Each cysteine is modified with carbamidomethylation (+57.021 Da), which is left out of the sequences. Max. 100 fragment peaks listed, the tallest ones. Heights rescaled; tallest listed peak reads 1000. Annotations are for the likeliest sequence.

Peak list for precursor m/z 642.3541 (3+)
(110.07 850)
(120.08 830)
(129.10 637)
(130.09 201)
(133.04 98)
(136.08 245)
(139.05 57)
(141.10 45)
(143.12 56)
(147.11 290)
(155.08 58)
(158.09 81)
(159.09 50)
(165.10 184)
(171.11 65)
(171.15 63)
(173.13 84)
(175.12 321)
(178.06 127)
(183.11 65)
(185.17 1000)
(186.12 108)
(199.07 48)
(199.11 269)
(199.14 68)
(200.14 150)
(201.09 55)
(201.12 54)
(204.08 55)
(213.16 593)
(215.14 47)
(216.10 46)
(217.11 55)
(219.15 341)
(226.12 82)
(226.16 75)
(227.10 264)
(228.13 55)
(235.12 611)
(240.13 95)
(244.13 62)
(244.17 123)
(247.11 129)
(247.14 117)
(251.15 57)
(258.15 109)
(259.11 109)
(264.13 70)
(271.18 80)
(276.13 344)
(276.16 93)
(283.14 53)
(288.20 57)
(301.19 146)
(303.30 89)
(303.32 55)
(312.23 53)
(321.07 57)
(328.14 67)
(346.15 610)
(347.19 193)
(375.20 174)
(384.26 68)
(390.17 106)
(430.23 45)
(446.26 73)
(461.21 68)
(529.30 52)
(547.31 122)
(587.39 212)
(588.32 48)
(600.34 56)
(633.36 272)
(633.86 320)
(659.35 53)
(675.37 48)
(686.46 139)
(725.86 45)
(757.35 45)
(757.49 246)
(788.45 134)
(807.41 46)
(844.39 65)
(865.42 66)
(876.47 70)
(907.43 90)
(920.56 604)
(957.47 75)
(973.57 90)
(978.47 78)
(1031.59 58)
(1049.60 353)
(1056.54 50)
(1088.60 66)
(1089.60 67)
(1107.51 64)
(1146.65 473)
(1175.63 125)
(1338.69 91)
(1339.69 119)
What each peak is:
y1: 147.11
y2: 276.16
y3: 347.19
y4: 446.26
y5: 547.31
y6: 675.37
y7: 788.45
y9: 973.57
y10: 1088.60
y11: 1175.63
y11^2+: 588.32
y12: 1338.69
y14^2+: 807.41
b2: 213.16
b3: 312.23
y1-18: 129.10
y1-17: 130.09
y2-18: 258.15
y5-18: 529.30
a2: 185.17
int. VFQ: 375.20
imm(F): 120.08
imm(Y): 136.08
y10 13C: 1089.60
y12 13C: 1339.69
Rank 1: IVVFQYSDGKLQTVAEK (99%)
Molecular formula: C88H141N21O27
Calculated monoisotopic mass: 1924.0306 Da
Error: +5.1 ppm
Share of listed intensity explained: 34%
Protein match: DNA damage-binding protein 1 (Ddb1, Q3U1J4)
Position in protein: 848-864
Taxon: Mus musculus
Residues the ladder does not order: I1-V2, F4-Q5, G9-K10

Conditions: The origin of the sample is Mus musculus. The sample: strain: C57BL/6J; material: isolated lung alveolar type 2 cells; genotype: Sftpc I73T knock-in (I73T/CreERT). Proteins were subjected to digestion with trypsin. The peptide ions were fragmented by HCD; the mass spectrometer was Q Exactive HF.